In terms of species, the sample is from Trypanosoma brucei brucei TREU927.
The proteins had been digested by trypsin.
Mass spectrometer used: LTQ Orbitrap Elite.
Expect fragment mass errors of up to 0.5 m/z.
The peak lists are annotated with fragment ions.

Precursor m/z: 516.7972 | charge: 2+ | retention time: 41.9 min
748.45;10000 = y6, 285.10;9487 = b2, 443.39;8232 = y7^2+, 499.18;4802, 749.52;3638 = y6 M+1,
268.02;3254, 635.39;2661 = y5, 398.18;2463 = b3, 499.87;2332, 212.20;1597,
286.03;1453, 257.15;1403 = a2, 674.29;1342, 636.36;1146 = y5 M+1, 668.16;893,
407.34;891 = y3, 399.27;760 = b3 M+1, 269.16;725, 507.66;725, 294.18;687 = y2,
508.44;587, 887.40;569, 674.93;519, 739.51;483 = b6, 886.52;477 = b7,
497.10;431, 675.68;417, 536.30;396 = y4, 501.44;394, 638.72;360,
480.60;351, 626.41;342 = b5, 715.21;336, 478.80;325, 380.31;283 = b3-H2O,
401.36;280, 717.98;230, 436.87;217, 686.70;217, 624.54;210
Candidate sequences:
  FHLVELFK, 99%
Mods: none | Molecular formula: C52H77N11O11 | Explained intensity: 66% | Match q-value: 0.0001 | Protein match: Mitochondrial SSU ribosomal protein (Tb11.02.0130, Q386Q7) | Position in protein: 201-208 | Organism: Trypanosoma brucei | Stretches of unproven order: none